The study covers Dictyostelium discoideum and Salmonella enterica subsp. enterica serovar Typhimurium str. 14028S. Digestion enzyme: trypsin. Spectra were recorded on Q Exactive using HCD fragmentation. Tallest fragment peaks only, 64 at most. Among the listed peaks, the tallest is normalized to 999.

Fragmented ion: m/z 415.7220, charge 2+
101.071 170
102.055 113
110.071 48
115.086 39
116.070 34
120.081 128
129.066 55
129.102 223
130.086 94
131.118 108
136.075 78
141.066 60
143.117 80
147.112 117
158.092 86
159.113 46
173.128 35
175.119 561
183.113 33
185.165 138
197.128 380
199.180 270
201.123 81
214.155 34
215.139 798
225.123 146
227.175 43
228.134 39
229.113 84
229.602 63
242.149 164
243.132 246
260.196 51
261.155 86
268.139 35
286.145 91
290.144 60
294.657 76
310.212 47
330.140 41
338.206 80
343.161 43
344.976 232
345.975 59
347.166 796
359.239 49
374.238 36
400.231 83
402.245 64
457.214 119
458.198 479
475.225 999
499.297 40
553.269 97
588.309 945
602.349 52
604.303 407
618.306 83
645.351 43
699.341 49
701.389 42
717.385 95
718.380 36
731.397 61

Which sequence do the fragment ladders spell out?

The precursor appears at m/z 415.7220 with charge 2+; its neutral mass is 829.429 Da.

y-ion ladder, read starting at the C-terminus, from H2O plus a proton (19.018):
y1 175.119: +156.101 = R
y2 290.144: +115.025 = D
y3 347.166: +57.022 = G
y4 475.225: +128.059 = Q
y5 588.309: +113.084 = L/I
y6 701.389: +113.080 = L/I
Between the last y ion and the whole peptide (MH+): 129.05 = E

The assignment is ELLQGDR, and calculation gives its mass as 829.429 Da. The mass differences alone cannot distinguish L from I.

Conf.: 0.99
Peaks accounted for: y1+ 175.119; y2+ 290.144; y3+ 347.166; y4+ 475.225; y5+ 588.309; y5++ 294.657; y6+ 701.389; b2+ 243.132; y1-NH3+ 158.092; y3-NH3+ 330.140; y4-H2O+ 457.214; y4-NH3+ 458.198; y4-H2O++ 229.113; y4-NH3++ 229.602; y5-NH3++ 286.145; b2-H2O+ 225.123; b3-H2O+ 338.206; a1+ 102.055; a2+ 215.139; internal LL-CO 199.180; internal LQ-CO 214.155; internal LL 227.175; internal LQ 242.149; Imm-Q 101.071